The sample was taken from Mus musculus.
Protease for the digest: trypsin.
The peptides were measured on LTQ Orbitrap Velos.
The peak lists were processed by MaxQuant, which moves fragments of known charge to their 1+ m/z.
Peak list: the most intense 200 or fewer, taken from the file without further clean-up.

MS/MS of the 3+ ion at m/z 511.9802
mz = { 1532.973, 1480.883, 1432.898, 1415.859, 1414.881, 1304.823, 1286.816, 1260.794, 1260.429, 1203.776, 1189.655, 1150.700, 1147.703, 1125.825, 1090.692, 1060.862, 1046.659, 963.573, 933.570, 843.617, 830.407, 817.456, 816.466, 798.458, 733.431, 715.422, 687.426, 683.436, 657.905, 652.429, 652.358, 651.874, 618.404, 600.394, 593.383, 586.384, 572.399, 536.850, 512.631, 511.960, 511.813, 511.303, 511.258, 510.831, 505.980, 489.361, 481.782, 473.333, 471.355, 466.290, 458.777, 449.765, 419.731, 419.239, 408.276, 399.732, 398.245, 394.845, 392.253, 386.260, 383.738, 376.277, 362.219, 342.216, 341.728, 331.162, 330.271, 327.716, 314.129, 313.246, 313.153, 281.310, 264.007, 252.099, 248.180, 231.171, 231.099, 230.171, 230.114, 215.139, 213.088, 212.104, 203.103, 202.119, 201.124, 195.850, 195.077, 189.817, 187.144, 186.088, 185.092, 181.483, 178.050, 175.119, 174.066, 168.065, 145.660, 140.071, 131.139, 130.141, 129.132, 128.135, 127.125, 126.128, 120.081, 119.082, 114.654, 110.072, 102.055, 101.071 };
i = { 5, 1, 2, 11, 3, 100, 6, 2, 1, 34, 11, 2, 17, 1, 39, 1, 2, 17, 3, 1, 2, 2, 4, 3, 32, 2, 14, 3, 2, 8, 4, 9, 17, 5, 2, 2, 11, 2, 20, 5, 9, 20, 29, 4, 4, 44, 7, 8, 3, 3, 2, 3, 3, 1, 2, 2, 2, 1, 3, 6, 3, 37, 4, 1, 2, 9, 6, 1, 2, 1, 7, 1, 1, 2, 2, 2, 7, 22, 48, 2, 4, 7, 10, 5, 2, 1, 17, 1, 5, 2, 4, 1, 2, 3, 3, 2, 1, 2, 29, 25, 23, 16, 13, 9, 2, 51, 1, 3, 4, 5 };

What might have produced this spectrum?
1) TQTLK(+229.16)DELK(+229.16) (very strong, 99%)

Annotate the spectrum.
101.071 = imm. Q | 102.055 = imm. E | 126.128 = reporter | 127.125 = reporter | 128.135 = reporter | 129.132 = reporter | 130.141 = reporter | 131.139 = reporter | 187.144 = TL-CO internal | 202.119 = a2 | 212.104 = b2-H2O | 213.088 = b2-NH3 | 215.139 = TL internal | 230.114 = b2 | 230.171 = whole tag | 313.153 = b3-H2O | 331.162 = b3 | 376.277 = y1 | 392.253 = b5-H2O 2+ | 449.765 = b6-H2O 2+ | 489.361 = y2 | 505.980 = precursor-H2O 3+ | 536.850 = y5-H2O 2+ | 572.399 = TLK(+229.16) internal | 593.383 = y6-H2O 2+ | 600.394 = y3-H2O | 618.404 = y3 | 687.426 = TLK(+229.16)D internal | 715.422 = y4-H2O | 733.431 = y4 | 1090.692 = y5 | 1203.776 = y6 | 1286.816 = y7-H2O | 1304.823 = y7 | 1414.881 = y8-H2O | 1415.859 = y8-NH3